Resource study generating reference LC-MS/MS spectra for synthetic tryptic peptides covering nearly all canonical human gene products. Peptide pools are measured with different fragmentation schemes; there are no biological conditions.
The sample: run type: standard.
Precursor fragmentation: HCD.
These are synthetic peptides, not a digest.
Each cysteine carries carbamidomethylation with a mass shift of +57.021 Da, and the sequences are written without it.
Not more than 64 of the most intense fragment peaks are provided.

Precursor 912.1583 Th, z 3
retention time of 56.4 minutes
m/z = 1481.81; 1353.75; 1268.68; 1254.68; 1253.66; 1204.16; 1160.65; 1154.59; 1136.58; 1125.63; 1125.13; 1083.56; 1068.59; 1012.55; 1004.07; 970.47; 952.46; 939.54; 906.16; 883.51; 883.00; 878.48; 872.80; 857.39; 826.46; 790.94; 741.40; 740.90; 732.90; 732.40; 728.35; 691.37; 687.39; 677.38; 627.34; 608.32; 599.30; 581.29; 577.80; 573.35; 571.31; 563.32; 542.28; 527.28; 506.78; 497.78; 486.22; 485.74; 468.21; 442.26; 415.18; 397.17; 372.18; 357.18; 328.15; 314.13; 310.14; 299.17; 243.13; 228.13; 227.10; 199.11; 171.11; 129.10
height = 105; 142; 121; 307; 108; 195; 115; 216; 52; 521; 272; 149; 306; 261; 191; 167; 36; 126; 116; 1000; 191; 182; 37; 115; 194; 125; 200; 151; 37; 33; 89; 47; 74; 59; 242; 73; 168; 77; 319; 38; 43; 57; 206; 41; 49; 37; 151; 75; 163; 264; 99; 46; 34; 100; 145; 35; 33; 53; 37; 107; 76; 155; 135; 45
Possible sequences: {"TPESALEELLAVQVELEPVNAQARK": "leaning, 75%", "PTESALEELLAVQVELEPVNAQARK": "doubtful, 25%"}
The peaks leave doubt about the order of one residue pair.
What each peak is (top candidate): 129.10 y1-H2O, 171.11 a2, 199.11 b2, 227.10 internal PE, 228.13 internal VQ, 243.13 internal LE, 299.17 internal AVQ, 310.14 b3-H2O, 314.13 internal PES, 328.15 b3, 357.18 internal QVE, 372.18 internal LEE, 397.17 b4-H2O, 415.18 b4, 442.26 y8²⁺, 468.21 b5-H2O, 486.22 b5, 497.78 y9-H2O²⁺, 506.78 y9²⁺, 563.32 y10²⁺, 571.31 a6, 573.35 y5, 581.29 b6-H2O, 599.30 b6, 677.38 y12²⁺, 687.39 y6, 728.35 b7, 732.40 y13-H2O²⁺, 732.90 y13-NH3²⁺, 741.40 y13²⁺, 790.94 y14²⁺, 826.46 y15²⁺, 857.39 b8, 878.48 y24³⁺, 883.00 y16²⁺, 883.51 y8, 906.16 prec-H2O³⁺, 939.54 y17²⁺, 952.46 b9-H2O, 970.47 b9, 1004.07 y18²⁺, 1012.55 y9, 1068.59 y19²⁺, 1083.56 b10, 1125.13 y20²⁺, 1125.63 y10, 1136.58 b11-H2O, 1154.59 b11, 1160.65 y21²⁺, 1204.16 y22²⁺, 1253.66 b12, 1254.68 y11, 1268.68 y23²⁺, 1353.75 y12, 1481.81 y13